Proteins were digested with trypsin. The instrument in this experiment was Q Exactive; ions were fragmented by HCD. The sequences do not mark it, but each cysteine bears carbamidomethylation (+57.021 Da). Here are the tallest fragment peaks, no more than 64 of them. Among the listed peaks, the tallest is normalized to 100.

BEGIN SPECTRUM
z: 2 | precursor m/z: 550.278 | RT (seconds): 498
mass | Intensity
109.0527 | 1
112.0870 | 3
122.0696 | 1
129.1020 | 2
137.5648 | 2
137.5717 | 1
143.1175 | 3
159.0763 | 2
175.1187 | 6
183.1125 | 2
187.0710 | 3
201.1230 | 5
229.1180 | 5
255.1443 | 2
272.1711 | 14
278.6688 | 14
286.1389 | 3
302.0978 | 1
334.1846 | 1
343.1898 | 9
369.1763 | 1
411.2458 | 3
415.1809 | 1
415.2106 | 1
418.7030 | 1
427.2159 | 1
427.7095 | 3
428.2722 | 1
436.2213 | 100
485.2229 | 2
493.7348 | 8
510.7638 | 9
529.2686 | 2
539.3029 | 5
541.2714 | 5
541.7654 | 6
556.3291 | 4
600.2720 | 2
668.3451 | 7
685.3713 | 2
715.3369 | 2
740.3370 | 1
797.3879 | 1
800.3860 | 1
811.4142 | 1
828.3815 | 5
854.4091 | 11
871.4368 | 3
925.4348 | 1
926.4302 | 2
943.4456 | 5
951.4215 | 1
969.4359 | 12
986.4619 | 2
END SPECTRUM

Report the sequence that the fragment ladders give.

In neutral form, the 2+ precursor at m/z 550.278 has a mass of 1098.541 Da.

y series (read from the C-terminus; start 19.018, water plus a proton):
y1 175.1187: +156.1009 = R
y2 272.1711: +97.0524 = P
y3 428.2722: +156.1011 = R
y4 556.3291: +128.0569 = Q
y5 685.3713: +129.0422 = E
y ion 871.4368: +186.0655 = a gap, perhaps W, or A + D, or E + G
y ion 986.4619: +115.0251 = D
From the final y ion to the whole peptide (MH+): 113.09 = L/I

b series, read from the N-terminus, starting from a proton (1.007):
b2 229.1180: +228.1107 = a gap, perhaps D + L/I, or E + V, or M + P
b3 286.1389: +57.0209 = G
b4 415.1809: +129.0420 = E
b ion 828.3815: +413.2006 = a gap, left open
b ion 925.4348: +97.0533 = P
From the last b ion to the whole peptide (MH+, less water): 156.10 = R

LDGEEQRPR, calculated mass 1098.542 Da, is the peptide that was matched. Caveat: nothing in these steps tells L from I.

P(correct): 0.99
Identified fragments:
- 436.2213: y7^2
- 278.6688: y4^2
- 272.1711: y2
- 969.4359: y8-NH3
- 854.4091: y7-NH3
- 343.1898: y5^2
- 493.7348: y8^2
- 668.3451: y5-NH3
- 541.7654: prec-NH3^2
- 175.1187: y1
- 229.1180: b2
- 201.1230: a2
- 541.2714: prec-H2O^2
- 828.3815: b7
- 539.3029: y4-NH3
- 556.3291: y4
- 411.2458: y3-NH3
- 871.4368: y7
- 112.0870: imm. R-NH3
- 286.1389: b3
- 187.0710: int(GE)
- 427.7095: y7-NH3^2
- 255.1443: y2-NH3
- 986.4619: y8
- 485.2229: y8-NH3^2
- 685.3713: y5
- 159.0763: int(GE-CO)
- 797.3879: y6-NH3
- 427.2159: y7-H2O^2
- 925.4348: b8
- 302.0978: int(DGE)
- 800.3860: a7
- 428.2722: y3
- 334.1846: y5-H2O^2
- 415.1809: b4